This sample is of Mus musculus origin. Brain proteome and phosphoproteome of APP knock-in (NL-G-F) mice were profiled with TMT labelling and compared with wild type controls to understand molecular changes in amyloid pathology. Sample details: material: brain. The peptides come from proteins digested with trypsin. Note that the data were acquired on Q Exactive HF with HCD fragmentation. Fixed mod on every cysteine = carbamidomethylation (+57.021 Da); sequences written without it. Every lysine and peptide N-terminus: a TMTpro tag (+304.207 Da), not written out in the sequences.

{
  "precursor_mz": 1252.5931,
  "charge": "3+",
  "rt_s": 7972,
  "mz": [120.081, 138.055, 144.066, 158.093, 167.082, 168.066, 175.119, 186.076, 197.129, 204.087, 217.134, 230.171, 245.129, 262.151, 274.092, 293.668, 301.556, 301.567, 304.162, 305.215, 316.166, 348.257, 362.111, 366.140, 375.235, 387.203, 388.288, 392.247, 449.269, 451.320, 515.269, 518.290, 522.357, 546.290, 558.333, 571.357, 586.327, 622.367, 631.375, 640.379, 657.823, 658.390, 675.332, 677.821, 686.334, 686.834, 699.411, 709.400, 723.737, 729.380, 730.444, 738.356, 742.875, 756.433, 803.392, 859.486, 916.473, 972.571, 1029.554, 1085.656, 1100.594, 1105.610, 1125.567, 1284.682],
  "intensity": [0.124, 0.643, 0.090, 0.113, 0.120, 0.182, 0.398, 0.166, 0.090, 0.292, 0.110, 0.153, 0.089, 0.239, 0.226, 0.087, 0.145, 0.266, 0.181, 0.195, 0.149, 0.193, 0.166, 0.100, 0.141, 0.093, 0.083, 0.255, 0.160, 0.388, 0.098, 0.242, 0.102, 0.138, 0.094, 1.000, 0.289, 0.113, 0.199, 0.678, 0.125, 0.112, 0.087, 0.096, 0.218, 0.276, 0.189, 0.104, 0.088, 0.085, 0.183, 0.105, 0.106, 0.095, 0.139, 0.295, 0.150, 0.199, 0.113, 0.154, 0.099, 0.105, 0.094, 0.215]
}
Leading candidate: none found
Observed mass: 3754.757 Da